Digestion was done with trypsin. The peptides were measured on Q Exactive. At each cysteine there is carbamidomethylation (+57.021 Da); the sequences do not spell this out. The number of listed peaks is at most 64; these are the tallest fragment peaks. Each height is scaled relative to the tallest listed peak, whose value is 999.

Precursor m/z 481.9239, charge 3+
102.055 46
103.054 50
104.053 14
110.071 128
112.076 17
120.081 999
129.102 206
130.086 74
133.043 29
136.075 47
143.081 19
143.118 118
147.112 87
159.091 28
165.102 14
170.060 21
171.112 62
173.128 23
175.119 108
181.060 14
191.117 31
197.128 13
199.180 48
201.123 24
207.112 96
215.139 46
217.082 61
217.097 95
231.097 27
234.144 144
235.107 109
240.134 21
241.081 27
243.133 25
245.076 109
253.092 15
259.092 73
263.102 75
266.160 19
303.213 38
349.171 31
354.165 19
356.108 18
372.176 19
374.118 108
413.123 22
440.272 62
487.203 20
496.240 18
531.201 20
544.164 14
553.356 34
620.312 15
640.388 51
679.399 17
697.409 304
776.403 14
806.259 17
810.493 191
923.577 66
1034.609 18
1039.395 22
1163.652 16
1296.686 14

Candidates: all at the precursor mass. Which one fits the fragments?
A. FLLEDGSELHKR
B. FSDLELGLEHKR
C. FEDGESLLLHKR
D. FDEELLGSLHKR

Chosen: D (FDEELLGSLHKR).

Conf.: 0.99
Annotated peaks: 102.06 (imm. E), 110.07 (imm. H), 120.08 (imm. F), 143.12 (int. LG-28), 171.11 (int. LG), 173.13 (int. SL-28), 175.12 (y1), 201.12 (int. SL), 215.14 (int. EL-28), 217.08 (int. DE-28), 231.10 (int. EE-28), 235.11 (a2), 241.08 (int. EE-18), 243.13 (int. EL), 245.08 (int. DE), 259.09 (int. EE), 263.10 (b2), 266.16 (int. HK), 303.21 (y2), 354.17 (int. EEL-18), 356.11 (int. DEE-18), 372.18 (int. EEL), 374.12 (int. DEE), 440.27 (y3), 487.20 (int. DEEL), 553.36 (y4), 640.39 (y5), 679.40 (y6-18), 697.41 (y6), 810.49 (y7), 923.58 (y8), 1034.61 (y9-18), 1163.65 (y10-18), 1296.69 (y11)